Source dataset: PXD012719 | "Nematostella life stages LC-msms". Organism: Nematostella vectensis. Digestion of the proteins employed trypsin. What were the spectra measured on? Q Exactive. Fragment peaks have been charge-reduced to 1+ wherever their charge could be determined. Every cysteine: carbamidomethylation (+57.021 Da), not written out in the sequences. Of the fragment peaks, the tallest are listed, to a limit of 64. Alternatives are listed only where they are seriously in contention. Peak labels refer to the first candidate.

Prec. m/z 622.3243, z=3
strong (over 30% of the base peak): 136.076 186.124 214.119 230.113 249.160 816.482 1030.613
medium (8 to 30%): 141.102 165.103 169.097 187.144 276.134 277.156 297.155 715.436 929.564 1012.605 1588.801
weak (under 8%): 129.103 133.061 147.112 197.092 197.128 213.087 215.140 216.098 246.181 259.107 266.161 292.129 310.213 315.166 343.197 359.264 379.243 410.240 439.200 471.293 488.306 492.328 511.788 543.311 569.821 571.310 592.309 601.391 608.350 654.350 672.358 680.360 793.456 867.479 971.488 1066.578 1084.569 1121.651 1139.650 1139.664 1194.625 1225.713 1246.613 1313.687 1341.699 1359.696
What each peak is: 133.061 (y1), 136.076 (imm. Y), 213.087 (y2-NH3), 230.113 (y2), 249.160 (a2), 277.156 (b2), 343.197 (y3), 379.243 (internal IHK), 439.200 (internal FQY), 471.293 (y4), 492.328 (internal IHKI), 511.788 (y9(2+)), 608.350 (y5), 1313.687 (y11), 1588.801 (y13)
Candidate: YIFQYQSDVIHKIPN (very high, 99%)
Chemical formula: C88H129N21O24 | Calculated mass: 1863.9519 Da | Precursor mass error: -0.5 ppm | Bonds covered: 8 of 14 | Protein match: Vitellogenin (NEMVEDRAFT_v1g205229, A7S177) | Residues: 22-36 | Protein's organism: Nematostella vectensis | Neutral mass: 1863.951 Da | Residues whose order the peaks leave open: Y1-I2, F3-Q4, Y5-Q6, S7-I10